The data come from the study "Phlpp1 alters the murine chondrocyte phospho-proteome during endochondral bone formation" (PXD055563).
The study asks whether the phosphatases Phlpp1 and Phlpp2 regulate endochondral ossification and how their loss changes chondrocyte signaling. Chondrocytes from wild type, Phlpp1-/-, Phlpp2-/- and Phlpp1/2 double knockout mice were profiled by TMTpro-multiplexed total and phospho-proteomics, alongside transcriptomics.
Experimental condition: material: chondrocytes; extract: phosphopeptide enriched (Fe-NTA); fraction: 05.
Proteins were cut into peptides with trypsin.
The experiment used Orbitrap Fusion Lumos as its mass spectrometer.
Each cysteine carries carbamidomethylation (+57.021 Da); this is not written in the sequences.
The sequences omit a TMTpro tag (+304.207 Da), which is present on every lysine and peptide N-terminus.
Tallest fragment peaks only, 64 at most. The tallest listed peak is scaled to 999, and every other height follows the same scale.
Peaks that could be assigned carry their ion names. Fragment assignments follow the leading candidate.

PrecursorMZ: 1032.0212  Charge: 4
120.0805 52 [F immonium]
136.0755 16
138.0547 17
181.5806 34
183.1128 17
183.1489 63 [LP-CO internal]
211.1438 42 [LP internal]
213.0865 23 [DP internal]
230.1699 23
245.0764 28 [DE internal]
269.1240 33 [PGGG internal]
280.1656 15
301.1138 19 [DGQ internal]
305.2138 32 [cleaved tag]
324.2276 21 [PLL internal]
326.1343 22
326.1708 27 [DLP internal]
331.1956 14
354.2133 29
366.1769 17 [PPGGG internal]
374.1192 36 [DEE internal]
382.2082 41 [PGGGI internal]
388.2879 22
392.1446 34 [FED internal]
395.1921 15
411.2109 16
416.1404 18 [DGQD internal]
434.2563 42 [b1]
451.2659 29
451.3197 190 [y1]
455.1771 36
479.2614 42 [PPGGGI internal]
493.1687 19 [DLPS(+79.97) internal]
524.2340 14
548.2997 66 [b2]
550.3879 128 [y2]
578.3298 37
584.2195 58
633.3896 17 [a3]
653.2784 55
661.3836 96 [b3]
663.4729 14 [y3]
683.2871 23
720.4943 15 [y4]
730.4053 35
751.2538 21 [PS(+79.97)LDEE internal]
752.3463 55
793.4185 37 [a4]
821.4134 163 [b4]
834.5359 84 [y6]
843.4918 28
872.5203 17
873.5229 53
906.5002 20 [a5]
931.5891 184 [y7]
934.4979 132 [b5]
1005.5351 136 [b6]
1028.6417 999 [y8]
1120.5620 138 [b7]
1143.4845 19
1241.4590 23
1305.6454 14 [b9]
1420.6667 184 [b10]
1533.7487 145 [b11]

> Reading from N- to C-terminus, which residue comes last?
Lysine (K)

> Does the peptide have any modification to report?
Yes. To report: phosphorylation on S13.

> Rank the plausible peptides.
ENLCLADGQDLPS(+79.97)LDEEVFEDPLLPPGGGIVK (prob. 99%)

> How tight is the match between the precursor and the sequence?
The mass error is -0.1 ppm, as the calculated m/z is 1032.0213.

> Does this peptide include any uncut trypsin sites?
No site was missed.

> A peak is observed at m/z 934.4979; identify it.
The ion observed at m/z 934.4979 is b5. It represents the first 5 residues (ENLCL), charge 1+.

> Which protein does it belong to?
Interleukin-17 receptor A (Il17ra, Q60943), residues 591 to 622.